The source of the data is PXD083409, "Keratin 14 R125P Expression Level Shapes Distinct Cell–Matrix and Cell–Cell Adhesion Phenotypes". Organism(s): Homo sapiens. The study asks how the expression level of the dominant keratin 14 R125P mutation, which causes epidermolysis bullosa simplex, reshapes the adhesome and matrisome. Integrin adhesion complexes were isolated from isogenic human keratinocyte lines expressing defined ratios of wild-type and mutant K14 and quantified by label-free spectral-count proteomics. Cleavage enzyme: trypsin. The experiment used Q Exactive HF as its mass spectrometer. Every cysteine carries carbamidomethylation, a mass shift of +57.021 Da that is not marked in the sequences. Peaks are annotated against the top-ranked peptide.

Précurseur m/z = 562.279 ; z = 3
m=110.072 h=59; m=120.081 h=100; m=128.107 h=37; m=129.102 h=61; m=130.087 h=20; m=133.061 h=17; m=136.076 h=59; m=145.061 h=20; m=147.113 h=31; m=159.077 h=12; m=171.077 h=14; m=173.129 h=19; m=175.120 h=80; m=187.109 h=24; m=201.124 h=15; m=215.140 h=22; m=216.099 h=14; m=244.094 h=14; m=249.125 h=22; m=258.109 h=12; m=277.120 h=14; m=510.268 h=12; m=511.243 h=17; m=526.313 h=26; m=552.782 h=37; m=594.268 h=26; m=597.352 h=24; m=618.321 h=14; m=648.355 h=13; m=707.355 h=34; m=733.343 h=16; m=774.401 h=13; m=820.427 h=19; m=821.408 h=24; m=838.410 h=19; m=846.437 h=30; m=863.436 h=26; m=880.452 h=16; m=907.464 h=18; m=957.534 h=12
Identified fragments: y1 = 175.12 | y4 = 526.31 | y5 = 597.35 | y8 = 957.53 | b2 = 244.09 | a2 = 216.10 | imm H = 110.07 | imm F = 120.08
Top hit: DQM[Oxidation]SHLFNVAHTLR
Confidence: probable
Backbone bonds with an ion: 5 of 13
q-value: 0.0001
Species: Homo sapiens
Neutral mass: 1683.815 Da